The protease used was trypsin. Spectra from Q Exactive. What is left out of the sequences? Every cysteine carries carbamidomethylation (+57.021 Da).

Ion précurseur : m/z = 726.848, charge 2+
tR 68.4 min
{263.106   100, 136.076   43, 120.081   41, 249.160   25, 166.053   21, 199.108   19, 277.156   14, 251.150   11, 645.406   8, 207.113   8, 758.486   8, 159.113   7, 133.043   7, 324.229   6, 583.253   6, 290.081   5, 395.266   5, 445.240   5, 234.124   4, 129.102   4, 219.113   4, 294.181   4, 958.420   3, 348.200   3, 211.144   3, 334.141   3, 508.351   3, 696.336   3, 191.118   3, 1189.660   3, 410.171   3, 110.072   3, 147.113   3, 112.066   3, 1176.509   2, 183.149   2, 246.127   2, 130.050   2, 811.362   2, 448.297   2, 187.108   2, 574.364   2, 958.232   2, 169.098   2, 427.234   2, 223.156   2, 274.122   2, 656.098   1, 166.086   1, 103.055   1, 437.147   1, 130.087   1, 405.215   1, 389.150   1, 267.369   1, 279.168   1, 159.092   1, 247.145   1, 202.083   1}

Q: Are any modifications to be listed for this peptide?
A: No, none.

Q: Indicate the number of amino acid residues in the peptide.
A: 11 residues long.

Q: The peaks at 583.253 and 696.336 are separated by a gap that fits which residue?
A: Peak-to-peak difference 113.083; matches leucine or isoleucine (L/I), residue mass 113.084.

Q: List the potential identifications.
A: LYAFFDLCEFK
Certainty: 99%

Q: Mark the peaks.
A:
120.081,imm. F
129.102,y1-H2O
130.087,y1-NH3
133.043,imm. C(cam)
136.076,imm. Y
147.113,y1
249.160,a2
277.156,b2
294.181,y2
389.150,internal DLC
405.215,y3-H2O
410.171,internal FFD
437.147,internal CEF
583.253,y4
696.336,y5
811.362,y6

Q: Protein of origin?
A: Uncharacterized protein (TPE_2287, S6A4T6, Treponema pedis), residues 160 to 170.

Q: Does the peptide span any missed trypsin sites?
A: The peptide contains none.

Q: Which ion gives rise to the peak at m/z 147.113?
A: For m/z 147.113, the assignment is y1: the last residue (K), charge 1+.